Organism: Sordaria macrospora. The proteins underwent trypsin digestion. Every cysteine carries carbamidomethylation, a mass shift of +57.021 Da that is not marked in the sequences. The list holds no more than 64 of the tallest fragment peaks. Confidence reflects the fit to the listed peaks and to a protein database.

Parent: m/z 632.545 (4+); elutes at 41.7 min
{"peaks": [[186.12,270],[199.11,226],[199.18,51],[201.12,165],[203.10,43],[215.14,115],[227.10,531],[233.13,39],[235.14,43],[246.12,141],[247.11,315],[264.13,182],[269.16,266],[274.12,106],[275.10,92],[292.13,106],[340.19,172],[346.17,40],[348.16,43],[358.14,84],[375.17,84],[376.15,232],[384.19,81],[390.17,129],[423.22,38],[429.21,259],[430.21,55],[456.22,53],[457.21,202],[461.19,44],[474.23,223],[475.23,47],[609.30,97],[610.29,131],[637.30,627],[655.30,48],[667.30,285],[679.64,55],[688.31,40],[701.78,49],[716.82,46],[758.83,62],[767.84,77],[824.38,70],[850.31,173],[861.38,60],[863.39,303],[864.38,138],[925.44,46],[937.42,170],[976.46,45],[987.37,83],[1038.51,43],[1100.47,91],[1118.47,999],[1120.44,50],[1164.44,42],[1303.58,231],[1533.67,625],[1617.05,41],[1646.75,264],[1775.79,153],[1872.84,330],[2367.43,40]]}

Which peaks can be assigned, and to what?
m/z 269.16: y2 +HI
m/z 384.19: y3 +D
m/z 610.29: y5 +PE
m/z 667.30: y6 +G
m/z 861.38: y8 +GH
m/z 1118.47: y10 +PC
m/z 1303.58: y12 +GK
m/z 716.82: y13²⁺ +E
m/z 1533.67: y14 +T
m/z 1646.75: y15 +I
m/z 1775.79: y16 +E
m/z 1872.84: y17 +P
m/z 292.13: b2 +QY
m/z 655.30: b5 +TVY
m/z 1100.47: y10-H2O
m/z 758.83: y14-NH3²⁺
m/z 274.12: b2-H2O
m/z 275.10: b2-NH3
m/z 375.17: b3-H2O
m/z 376.15: b3-NH3
m/z 474.23: b4-H2O
m/z 637.30: b5-H2O
m/z 863.39: b7-H2O
m/z 864.38: b7-NH3
m/z 976.46: b8-H2O
m/z 264.13: a2
m/z 186.12: int. GK
m/z 199.11: int. PE-CO
m/z 201.12: int. TV
m/z 215.14: int. IT
m/z 227.10: int. PE
m/z 340.19: int. PEI
m/z 390.17: int. YPE

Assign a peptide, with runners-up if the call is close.
QYTVYPEITEGKPCGHGPEDHI
Match probability: 99%

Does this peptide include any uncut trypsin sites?
Missed sites: 0.

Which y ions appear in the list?
y2, y3, y5, y6, y8, y10, y12, y13, y14, y15, y16 and y17.

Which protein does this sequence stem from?
tyrosinase (SMACR_01459, A0A8S8ZTB1), residues 723 to 744.